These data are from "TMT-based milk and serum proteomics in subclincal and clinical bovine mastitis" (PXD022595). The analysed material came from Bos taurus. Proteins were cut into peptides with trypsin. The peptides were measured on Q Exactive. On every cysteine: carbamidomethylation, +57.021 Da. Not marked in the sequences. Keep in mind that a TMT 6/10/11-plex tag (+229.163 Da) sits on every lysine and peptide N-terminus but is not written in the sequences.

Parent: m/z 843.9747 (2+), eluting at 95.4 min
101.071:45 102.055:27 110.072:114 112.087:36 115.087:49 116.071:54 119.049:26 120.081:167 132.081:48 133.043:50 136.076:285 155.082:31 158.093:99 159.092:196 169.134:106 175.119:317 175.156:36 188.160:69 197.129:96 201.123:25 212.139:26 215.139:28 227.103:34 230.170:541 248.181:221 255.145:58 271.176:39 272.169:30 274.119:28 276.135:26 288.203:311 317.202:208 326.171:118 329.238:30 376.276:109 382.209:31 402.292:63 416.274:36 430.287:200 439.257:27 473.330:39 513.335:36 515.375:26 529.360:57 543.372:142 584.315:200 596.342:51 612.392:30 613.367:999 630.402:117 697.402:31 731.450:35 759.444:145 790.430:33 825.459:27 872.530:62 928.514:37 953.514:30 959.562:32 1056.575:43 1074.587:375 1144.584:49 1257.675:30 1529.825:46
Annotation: y5 = 613.367 | tag ion = 230.170 | b8 = 1074.587 | y1 = 175.119 | y2 = 288.203 | b1 = 317.202 | b2 = 430.287 | b5 = 759.444 | b3 = 543.372 | int(PVE) = 326.171 | b4 = 630.402 | int(PV-28) = 169.134 | y1-17 = 158.093 | int(PV) = 197.129 | a2 = 402.292 | b6 = 872.530 | y5-17 = 596.342 | y10 = 1144.584 | b8-18 = 1056.575 | y2-17 = 271.176 | y8 = 928.514 | imm R-17 = 112.087 | a5 = 731.450 | b7 = 959.562 | y11 = 1257.675 | b4-18 = 612.392 | imm E = 102.055 | int(PVEL) = 439.257 | a3 = 515.375 | int(LS) = 201.123
Matches:
* SLLSELSDPVELR, probability 99%
Modified residues: only the fixed ones
Chemical formula: C71[13C]4H128N17[15N]O25
Theoretical neutral mass: 1685.9403 Da
Explained intensity: 65%
Taxon: Bos taurus
Neutral mass: 1685.935 Da
Order not shown by the fragments: P9-E11